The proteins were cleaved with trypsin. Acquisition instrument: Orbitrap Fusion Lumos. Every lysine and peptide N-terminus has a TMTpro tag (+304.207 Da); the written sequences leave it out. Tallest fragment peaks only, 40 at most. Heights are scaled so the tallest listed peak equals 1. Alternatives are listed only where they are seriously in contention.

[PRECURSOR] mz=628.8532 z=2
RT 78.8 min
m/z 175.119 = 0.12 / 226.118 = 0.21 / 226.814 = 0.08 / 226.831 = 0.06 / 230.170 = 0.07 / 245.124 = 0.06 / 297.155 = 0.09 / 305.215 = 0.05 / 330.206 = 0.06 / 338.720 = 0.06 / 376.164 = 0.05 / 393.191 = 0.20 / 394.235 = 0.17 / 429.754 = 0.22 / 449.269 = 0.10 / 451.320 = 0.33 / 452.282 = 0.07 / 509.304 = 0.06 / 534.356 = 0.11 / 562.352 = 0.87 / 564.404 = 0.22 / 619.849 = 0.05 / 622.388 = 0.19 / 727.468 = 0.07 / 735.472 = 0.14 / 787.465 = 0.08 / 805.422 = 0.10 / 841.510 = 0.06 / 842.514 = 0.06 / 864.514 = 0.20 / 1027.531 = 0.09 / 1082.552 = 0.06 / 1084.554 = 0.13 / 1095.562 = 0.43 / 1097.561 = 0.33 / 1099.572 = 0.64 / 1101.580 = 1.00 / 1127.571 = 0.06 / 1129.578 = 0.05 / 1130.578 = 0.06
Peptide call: FGLLEMSR
Probability correct: 99%
PTMs: only the fixed ones | Chemical formula: C50[13C]7H94N12[15N]2O15S | Precursor mass error: -0.1 ppm | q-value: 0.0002 | Neutral mass: 1255.692 Da | Order not fixed by the main ion series: M6-S7
What each peak is:
175.119  y1
245.124  y2-NH3
305.215  whole tag
376.164  y3-NH3
393.191  y3
452.282  b1
509.304  b2
619.849  precursor-H2O^2
622.388  b3
735.472  b4
805.422  y7
864.514  b5
Further peaks fit a co-eluting peptide: SGLPQAALNYIK/3 at m/z 628.38, with b2 449.269, y1 451.320, b3 562.352, y2 564.404, y3 727.468, b5 787.465, y4 841.510